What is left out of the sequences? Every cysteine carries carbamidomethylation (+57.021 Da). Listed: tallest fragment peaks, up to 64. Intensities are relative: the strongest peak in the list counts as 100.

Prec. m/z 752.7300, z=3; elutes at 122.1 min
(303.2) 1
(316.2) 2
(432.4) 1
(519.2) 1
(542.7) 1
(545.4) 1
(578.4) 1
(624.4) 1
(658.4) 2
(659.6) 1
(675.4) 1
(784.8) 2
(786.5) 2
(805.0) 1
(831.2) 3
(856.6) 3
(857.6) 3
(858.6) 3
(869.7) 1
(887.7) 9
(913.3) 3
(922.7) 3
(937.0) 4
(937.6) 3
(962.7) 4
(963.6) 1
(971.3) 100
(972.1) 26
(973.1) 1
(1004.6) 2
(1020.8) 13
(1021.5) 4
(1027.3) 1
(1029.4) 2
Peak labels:
y7 786.5
y8 857.6
y16++ 922.7
y17++ 971.3
y18++ 1020.8
b15++ 856.6
Peptide: SEVPEFLHQGQFAQLLVEGK
Certainty: 99%
Modified residues: none; Mass error: +4.2 ppm; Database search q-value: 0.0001; Order not fixed by the main ion series: S1-E2, E5-F12, Q14-L15, L16-K20

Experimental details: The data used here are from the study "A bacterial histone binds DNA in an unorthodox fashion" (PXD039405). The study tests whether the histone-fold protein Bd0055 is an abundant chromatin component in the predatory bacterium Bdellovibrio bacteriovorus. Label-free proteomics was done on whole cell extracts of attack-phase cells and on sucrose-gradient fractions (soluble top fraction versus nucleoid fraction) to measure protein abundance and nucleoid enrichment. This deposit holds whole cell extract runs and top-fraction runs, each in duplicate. Experimental condition: organism: Bdellovibrio bacteriovorus; material: cells; extract: sucrose gradient top fraction (soluble cytosolic proteins); method: LTQ Orbitrap Velos, CID, 120 min stepped gradient. Protease for the digest: trypsin. Peptides were fragmented with CID. Fragment tolerance: 0.5 m/z.